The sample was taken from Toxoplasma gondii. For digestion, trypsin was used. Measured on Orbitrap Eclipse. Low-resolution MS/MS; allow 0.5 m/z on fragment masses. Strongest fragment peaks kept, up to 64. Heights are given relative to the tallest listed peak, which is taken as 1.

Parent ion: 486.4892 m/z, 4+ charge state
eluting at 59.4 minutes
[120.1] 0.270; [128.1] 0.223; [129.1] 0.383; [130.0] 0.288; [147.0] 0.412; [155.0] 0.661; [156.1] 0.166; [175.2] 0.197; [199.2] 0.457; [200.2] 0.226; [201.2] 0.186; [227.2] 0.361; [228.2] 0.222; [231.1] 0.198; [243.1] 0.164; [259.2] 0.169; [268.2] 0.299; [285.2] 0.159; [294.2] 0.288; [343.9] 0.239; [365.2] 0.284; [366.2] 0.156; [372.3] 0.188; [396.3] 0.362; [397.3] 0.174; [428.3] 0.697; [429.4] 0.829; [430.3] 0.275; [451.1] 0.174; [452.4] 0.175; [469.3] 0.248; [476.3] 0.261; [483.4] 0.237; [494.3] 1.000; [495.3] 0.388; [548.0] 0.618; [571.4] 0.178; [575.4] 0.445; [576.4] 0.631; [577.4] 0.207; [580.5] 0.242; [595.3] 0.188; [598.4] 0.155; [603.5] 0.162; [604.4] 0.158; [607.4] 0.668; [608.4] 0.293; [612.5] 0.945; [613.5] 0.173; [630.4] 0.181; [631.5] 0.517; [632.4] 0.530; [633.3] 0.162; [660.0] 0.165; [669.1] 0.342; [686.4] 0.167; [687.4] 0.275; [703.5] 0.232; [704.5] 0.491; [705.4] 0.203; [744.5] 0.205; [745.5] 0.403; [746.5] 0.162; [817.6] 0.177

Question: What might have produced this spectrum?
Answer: KM[+15.9949]KDTDTEEELIEAFK
ID confidence: 0.99
Next best: none

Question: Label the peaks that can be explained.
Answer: 120.1 is imm F, 129.1 is y_1-18, 147.0 is y_1, 259.2 is b_2-17, 294.2 is y_2, 365.2 is y_3, 483.4 is b_8^2+, 494.3 is y_4, 495.3 is y_4 iso1, 548.0 is b_9^2+, 607.4 is y_5, 608.4 is y_5 iso1, 612.5 is b_10^2+, 669.1 is b_11^2+

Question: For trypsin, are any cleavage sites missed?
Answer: 2, namely after K1 and K3.

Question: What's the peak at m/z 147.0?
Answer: m/z: 147.0 | Ion: y_1 | Description: the last residue (K), charge 1+